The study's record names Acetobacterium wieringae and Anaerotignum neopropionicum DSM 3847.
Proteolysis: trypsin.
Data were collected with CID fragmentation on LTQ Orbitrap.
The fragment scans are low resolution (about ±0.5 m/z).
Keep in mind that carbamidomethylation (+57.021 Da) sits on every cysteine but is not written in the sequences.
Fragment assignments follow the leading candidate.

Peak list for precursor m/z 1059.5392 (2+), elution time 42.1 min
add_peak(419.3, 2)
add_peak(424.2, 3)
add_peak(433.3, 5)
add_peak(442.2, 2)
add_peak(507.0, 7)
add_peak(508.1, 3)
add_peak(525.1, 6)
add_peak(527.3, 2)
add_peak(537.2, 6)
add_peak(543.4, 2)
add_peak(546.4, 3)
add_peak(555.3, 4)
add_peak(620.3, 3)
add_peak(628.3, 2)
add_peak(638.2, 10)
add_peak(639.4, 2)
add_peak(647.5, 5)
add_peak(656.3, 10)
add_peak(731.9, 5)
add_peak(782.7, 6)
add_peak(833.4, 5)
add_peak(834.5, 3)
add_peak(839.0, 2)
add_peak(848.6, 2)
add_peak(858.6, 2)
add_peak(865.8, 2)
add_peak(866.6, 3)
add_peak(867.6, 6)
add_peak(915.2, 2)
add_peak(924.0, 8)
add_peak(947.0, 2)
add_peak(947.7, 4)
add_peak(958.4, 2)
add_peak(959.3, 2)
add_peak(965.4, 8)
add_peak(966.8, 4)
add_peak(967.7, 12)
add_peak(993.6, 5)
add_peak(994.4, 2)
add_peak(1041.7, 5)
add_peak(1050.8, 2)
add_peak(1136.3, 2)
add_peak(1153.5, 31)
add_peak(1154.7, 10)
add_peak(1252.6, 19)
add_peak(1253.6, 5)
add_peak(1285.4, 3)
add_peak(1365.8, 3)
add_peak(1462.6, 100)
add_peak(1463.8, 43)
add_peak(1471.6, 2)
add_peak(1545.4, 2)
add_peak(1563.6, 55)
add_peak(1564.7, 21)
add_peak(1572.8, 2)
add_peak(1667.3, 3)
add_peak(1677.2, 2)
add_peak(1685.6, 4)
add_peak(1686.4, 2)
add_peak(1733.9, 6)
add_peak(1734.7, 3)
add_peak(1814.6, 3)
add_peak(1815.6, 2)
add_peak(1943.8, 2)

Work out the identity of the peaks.
y3+ (433.3) | y4+ (546.4) | y5+ (647.5) | y7+ (833.4) | y8+ (993.6) | y9+ (1153.5) | y10+ (1252.6) | y11+ (1365.8) | y12+ (1462.6) | y12++ (731.9) | y13+ (1563.6) | y13++ (782.7) | y14++ (839.0) | y15+ (1733.9) | y15++ (867.6) | y16++ (924.0) | y17++ (967.7) | b6+ (555.3) | b7+ (656.3) | b9+ (866.6) | b14+ (1471.6) | b15+ (1572.8) | b5-H2O+ (424.2) | b6-H2O+ (537.2) | b7-H2O+ (638.2) | b9-H2O+ (848.6) | b10-H2O+ (947.7) | b7-H2O+ isotope (639.4) | y7+ isotope (834.5) | y8+ isotope (994.4) | y9+ isotope (1154.7) | y10+ isotope (1253.6) | y13+ isotope (1564.7) | y15+ isotope (1734.7)

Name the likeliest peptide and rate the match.
ALSLGITPIVCCGETLEER (prob. 0.99)